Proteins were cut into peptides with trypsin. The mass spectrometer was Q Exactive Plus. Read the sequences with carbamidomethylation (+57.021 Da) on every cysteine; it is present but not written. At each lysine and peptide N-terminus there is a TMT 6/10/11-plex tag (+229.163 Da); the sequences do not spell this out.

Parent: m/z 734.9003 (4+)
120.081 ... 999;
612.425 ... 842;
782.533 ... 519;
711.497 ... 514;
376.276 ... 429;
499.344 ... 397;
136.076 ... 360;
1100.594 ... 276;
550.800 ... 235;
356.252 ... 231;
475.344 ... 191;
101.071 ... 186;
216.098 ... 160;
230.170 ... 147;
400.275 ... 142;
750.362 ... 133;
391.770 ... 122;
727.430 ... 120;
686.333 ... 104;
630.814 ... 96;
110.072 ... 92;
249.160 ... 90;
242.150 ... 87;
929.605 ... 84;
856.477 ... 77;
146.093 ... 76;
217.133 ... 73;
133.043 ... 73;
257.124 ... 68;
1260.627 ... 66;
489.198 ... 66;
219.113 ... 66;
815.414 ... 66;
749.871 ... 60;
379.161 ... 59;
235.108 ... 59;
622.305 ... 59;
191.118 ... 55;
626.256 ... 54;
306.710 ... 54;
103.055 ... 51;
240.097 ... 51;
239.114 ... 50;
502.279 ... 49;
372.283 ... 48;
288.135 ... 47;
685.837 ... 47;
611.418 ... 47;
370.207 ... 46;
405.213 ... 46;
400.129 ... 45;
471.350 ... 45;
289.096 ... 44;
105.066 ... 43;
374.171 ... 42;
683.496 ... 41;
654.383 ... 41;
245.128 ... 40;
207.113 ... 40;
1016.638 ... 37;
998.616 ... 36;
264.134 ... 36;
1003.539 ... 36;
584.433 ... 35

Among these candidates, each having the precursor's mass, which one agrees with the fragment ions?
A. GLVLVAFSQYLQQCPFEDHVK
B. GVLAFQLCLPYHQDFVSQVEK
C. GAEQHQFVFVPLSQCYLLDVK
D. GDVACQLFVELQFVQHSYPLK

Answer: A (GLVLVAFSQYLQQCPFEDHVK). Matched b and y fragment ions: 19 for A, 2 for B, 2 for C and 1 for D.

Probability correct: 99%
Assignments:
- imm F, 120.081
- b4, 612.425
- b6, 782.533
- b5, 711.497
- y1, 376.276
- b3, 499.344
- imm Y, 136.076
- y7, 1100.594
- y7^2, 550.800
- y2, 475.344
- imm Q, 101.071
- int SQ, 216.098
- tag ion, 230.170
- b2, 400.275
- y10-NH3^2, 750.362
- y4, 727.430
- y9-NH3^2, 686.333
- y8^2, 630.814
- imm H, 110.072
- int LQ, 242.150
- b7, 929.605
- y5, 856.477
- int PF-CO, 217.133
- imm C(cam), 133.043
- int QQ, 257.124
- y8, 1260.627
- int PFED, 489.198
- int AF, 219.113
- y11^2, 815.414
- y10-H2O^2, 749.871
- int SQY, 379.161
- int FS, 235.108
- y8-NH3^2, 622.305
- int AF-CO, 191.118
- int PFEDH, 626.256
- y3^2, 306.710
- y6^2, 502.279
- a2, 372.283
- y9-H2O^2, 685.837
- int LQQ, 370.207
- int QYL, 405.213
- a3, 471.350
- int QC, 289.096
- int PFE, 374.171
- int PF, 245.128
- int FS-CO, 207.113
- b8, 1016.638
- b8-H2O, 998.616
- y6, 1003.539
- a4, 584.433